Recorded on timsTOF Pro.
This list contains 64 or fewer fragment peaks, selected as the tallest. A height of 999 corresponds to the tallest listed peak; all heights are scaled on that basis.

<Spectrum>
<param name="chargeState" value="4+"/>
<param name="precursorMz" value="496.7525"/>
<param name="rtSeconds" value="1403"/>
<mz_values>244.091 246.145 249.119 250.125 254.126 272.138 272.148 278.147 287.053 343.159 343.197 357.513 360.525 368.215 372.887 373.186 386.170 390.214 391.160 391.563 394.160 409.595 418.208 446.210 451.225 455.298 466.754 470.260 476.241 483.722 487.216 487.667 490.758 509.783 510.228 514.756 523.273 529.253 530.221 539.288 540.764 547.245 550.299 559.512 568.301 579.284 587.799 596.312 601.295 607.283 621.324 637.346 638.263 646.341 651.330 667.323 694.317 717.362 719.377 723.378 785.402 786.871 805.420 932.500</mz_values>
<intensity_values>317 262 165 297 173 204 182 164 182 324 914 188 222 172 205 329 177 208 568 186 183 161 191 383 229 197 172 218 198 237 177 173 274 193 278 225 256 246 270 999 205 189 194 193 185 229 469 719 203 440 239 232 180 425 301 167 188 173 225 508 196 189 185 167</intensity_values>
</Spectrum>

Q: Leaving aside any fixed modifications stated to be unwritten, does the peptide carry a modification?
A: Negative.

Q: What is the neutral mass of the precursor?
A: 1982.981 Da, calculated as (m/z − 1.00728) × 4.

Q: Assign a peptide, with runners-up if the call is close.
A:
#1 FGVNEFVNPKEHDKPVQ (prob. 99%)

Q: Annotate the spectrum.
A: y2 246.145; int. VNE 343.159; y3 343.197; a4 390.214; int. NEF 391.160; b4 418.208; y8 2+ 490.758; int. KEHD 510.228; b5-NH3 530.221; y9 2+ 539.288; b5 547.245; y10-NH3 2+ 587.799; y10 2+ 596.312; int. PKEHD 607.283; b6 694.317; y12 2+ 719.377; y6 723.378